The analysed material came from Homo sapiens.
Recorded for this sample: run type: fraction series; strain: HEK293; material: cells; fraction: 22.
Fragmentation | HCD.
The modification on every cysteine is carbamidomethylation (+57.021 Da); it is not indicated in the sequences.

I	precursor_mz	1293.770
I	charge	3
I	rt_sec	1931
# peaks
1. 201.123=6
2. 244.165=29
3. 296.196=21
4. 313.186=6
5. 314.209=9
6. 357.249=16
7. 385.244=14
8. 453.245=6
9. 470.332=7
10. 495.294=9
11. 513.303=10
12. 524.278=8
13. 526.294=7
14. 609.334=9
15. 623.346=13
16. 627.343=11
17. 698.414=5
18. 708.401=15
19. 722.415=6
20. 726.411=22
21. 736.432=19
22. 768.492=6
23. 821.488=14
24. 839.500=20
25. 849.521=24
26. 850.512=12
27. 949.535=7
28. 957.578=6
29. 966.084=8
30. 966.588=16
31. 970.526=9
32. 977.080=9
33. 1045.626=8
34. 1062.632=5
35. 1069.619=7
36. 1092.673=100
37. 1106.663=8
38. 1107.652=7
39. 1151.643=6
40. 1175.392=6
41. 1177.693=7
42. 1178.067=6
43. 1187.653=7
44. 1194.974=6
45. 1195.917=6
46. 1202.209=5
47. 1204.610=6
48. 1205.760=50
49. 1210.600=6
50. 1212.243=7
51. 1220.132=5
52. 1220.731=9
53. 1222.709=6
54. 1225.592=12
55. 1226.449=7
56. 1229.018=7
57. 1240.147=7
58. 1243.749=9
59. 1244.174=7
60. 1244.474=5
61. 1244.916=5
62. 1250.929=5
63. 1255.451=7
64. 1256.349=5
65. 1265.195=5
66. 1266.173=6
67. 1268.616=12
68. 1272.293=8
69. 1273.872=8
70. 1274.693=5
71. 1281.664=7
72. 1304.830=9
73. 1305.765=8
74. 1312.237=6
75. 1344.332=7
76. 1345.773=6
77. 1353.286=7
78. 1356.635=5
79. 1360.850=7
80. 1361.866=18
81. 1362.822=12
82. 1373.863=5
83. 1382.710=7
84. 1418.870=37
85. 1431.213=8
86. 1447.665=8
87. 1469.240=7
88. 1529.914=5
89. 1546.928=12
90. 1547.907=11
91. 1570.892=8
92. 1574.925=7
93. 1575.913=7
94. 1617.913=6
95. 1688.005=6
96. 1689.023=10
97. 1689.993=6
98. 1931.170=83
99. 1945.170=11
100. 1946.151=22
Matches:
1) LQLAIRNDEELNKLLGKVTIAQGGVLPNIQAVLLPK | 90%
Modifications: none | Molecular formula: C175H304N48O50 | Calculated monoisotopic mass: 3878.2721 Da | Matched intensity: 42% | Bonds covered: 10 of 35 | Measured neutral mass: 3878.288 Da
Fragment matches:
- 244.165: y(2)
- 296.196: VTI-H2O internal
- 313.186: QLA internal
- 314.209: VTI internal
- 357.249: y(3)
- 385.244: VTIA internal
- 453.245: PNIQ internal
- 470.332: y(4)
- 524.278: PNIQA internal
- 623.346: PNIQAV internal
- 768.492: y(7)
- 957.578: y(19)-NH3++
- 966.084: y(19)++
- 966.588: y(19)++ M+1
- 1092.673: y(10)
- 1106.663: y(22)-NH3++
- 1205.760: y(11)
- 1304.830: y(12)
- 1418.870: y(14)
- 1529.914: y(15)-NH3
- 1546.928: y(15)
- 1931.170: y(19)